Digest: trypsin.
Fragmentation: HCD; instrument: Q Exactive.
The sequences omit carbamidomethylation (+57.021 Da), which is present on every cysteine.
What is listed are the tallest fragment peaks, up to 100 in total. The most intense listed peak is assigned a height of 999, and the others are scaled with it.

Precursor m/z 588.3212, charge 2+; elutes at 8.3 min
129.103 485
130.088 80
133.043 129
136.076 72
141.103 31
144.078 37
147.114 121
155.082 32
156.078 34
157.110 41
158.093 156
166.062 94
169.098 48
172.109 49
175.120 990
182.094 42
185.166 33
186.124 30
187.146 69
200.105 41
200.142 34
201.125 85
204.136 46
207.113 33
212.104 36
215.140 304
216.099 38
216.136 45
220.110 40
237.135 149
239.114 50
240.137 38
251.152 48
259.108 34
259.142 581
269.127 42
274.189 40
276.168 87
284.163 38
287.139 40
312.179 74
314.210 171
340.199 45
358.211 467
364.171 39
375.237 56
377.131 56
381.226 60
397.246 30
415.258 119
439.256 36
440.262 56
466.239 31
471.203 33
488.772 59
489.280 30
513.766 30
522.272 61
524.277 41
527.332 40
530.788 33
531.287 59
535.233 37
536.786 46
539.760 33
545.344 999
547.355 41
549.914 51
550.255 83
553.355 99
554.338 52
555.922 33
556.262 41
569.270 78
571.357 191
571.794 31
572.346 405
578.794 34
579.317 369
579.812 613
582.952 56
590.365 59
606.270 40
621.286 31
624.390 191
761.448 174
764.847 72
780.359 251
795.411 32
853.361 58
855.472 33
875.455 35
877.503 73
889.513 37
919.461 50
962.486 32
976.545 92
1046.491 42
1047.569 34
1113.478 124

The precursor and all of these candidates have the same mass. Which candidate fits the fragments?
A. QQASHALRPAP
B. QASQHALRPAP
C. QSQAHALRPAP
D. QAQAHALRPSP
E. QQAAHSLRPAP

Chosen: B (QASQHALRPAP). Looking at matched b and y ions, we get 8 for A, 13 for B, 9 for C, 5 for D and 5 for E.

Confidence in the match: 0.99
Assigned peaks: y(2)-H2O = 169.098 | a(2) = 172.109 | b(2)-H2O = 182.094 | b(2) = 200.105 | a(3) = 259.142 | b(3)-H2O = 269.127 | y(3) = 284.163 | b(3) = 287.139 | y(7) 2+ = 381.226 | y(4) = 440.262 | y(9) 2+ = 488.772 | b(10)-NH3 2+ = 522.272 | b(10) 2+ = 530.788 | b(5)-NH3 = 535.233 | y(5) = 553.355 | precursor-H2O 2+ = 579.317 | precursor-NH3 2+ = 579.812 | b(6)-NH3 = 606.270 | y(6) = 624.390 | y(7) = 761.448 | b(8)-NH3 = 875.455 | y(8) = 889.513 | y(9) = 976.545 | y(10) = 1047.569